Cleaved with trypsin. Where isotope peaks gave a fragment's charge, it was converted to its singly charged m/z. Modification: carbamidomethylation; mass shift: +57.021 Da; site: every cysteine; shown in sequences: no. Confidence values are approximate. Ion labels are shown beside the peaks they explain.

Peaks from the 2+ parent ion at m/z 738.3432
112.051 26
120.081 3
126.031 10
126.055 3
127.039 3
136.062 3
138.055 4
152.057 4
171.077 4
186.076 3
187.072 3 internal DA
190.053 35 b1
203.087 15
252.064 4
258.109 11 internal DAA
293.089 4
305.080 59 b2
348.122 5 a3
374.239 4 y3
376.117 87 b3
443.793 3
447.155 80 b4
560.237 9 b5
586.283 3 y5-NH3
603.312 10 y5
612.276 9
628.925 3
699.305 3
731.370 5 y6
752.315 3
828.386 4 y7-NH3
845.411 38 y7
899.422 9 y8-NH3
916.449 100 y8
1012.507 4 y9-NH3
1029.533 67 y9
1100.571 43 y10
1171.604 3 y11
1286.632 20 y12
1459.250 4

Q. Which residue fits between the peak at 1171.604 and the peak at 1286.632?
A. Gap 115.028: aspartate (D), residue mass 115.027.

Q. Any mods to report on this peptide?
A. Yes (acetylation on the N-terminus and oxidation on M1).

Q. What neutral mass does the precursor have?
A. A neutral mass of 1474.672 Da follows from (m/z − 1.00728) × 2.

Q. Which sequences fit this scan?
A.
* [+42.0106]-M[+15.9949]DAAIANQNDNLK - high

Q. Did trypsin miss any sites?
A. Missed cleavages: none.